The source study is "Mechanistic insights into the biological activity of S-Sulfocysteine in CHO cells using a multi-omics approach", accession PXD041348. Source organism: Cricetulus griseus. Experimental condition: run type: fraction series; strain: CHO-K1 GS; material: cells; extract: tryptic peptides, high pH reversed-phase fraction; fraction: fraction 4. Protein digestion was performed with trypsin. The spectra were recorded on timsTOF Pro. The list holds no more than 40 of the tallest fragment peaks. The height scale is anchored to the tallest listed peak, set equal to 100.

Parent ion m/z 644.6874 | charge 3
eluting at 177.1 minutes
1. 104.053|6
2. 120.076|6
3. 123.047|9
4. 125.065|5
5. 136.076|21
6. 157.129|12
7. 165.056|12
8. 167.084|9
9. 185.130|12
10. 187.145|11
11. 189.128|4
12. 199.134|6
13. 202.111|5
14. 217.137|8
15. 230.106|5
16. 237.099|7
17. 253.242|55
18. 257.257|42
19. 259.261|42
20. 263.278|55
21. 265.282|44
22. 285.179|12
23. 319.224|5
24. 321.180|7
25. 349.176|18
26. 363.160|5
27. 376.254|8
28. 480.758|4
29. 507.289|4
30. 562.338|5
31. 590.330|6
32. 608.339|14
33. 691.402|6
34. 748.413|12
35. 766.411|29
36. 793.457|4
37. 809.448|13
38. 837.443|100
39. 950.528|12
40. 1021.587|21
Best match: (+304.21)-AMTTGAIAAMLSTILY
P(correct): 85%
Chemical formula: C80[13C]7H147N17[15N]2O25S2 | Theoretical neutral mass: 1931.0432 Da | Precursor mass error: -1.5 ppm | Bonds covered: 7 of 15 | Cleavage: one end was not made by the enzyme | Stretches of unproven order: T4-G5, A9-Y16
Explained peaks:
1. 104.053|6 = imm. M
2. 120.076|6 = unknown
3. 123.047|9 = unknown
4. 125.065|5 = unknown
5. 136.076|21 = imm. Y
6. 157.129|12 = unknown
7. 165.056|12 = unknown
8. 167.084|9 = unknown
9. 185.130|12 = unknown
10. 187.145|11 = unknown
11. 189.128|4 = unknown
12. 199.134|6 = unknown
13. 202.111|5 = unknown
14. 217.137|8 = unknown
15. 230.106|5 = unknown
16. 237.099|7 = unknown
17. 253.242|55 = unknown
18. 257.257|42 = unknown
19. 259.261|42 = unknown
20. 263.278|55 = unknown
21. 265.282|44 = unknown
22. 285.179|12 = unknown
23. 319.224|5 = unknown
24. 321.180|7 = unknown
25. 349.176|18 = unknown
26. 363.160|5 = unknown
27. 376.254|8 = b1
28. 480.758|4 = unknown
29. 507.289|4 = b2
30. 562.338|5 = unknown
31. 590.330|6 = b3-H2O
32. 608.339|14 = b3
33. 691.402|6 = y6-H2O
34. 748.413|12 = b5-H2O
35. 766.411|29 = b5
36. 793.457|4 = unknown
37. 809.448|13 = a6
38. 837.443|100 = b6
39. 950.528|12 = b7
40. 1021.587|21 = b8